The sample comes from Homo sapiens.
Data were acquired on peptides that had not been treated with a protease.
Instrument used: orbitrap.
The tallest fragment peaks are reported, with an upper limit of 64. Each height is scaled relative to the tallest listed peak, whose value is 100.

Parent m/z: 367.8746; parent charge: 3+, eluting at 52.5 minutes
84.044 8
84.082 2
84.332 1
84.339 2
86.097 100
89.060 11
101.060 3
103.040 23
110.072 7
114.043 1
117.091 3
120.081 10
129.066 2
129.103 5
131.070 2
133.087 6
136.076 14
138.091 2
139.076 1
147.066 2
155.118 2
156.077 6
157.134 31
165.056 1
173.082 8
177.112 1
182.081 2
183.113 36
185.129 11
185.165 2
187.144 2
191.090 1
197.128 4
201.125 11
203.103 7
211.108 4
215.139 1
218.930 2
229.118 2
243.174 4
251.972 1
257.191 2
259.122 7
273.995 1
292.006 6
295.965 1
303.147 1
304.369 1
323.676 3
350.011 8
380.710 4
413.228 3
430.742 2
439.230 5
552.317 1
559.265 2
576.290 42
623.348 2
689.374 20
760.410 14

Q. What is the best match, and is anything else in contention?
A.
1) EVIAIYRTH, 0.99

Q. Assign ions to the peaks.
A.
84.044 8 [imm. E-H2O]
84.082 2 [none]
84.332 1 [none]
84.339 2 [none]
86.097 100 [imm. L/I]
89.060 11 [none]
101.060 3 [none]
103.040 23 [none]
110.072 7 [imm. H]
114.043 1 [none]
117.091 3 [none]
120.081 10 [none]
129.066 2 [y2 2+]
129.103 5 [none]
131.070 2 [none]
133.087 6 [none]
136.076 14 [imm. Y]
138.091 2 [none]
139.076 1 [none]
147.066 2 [none]
155.118 2 [none]
156.077 6 [y1]
157.134 31 [int(IA-CO)]
165.056 1 [none]
173.082 8 [none]
177.112 1 [none]
182.081 2 [none]
183.113 36 [none]
185.129 11 [int(IA)]
185.165 2 [none]
187.144 2 [none]
191.090 1 [none]
197.128 4 [none]
201.125 11 [a2]
203.103 7 [none]
211.108 4 [b2-H2O]
215.139 1 [none]
218.930 2 [none]
229.118 2 [b2]
243.174 4 [none]
251.972 1 [none]
257.191 2 [none]
259.122 7 [none]
273.995 1 [none]
292.006 6 [none]
295.965 1 [none]
303.147 1 [none]
304.369 1 [none]
323.676 3 [none]
350.011 8 [none]
380.710 4 [y6 2+]
413.228 3 [y3]
430.742 2 [none]
439.230 5 [none]
552.317 1 [none]
559.265 2 [y4-NH3]
576.290 42 [y4]
623.348 2 [none]
689.374 20 [none]
760.410 14 [y6]

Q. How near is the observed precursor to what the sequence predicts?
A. The deviation from the calculated m/z of 367.8732 is +3.7 ppm.

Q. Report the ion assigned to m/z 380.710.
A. The peak at m/z 380.710 belongs to y6 2+, i.e. the last 6 residues (AIYRTH), charge 2+.

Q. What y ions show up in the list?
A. y1, y2, y3, y4 and y6.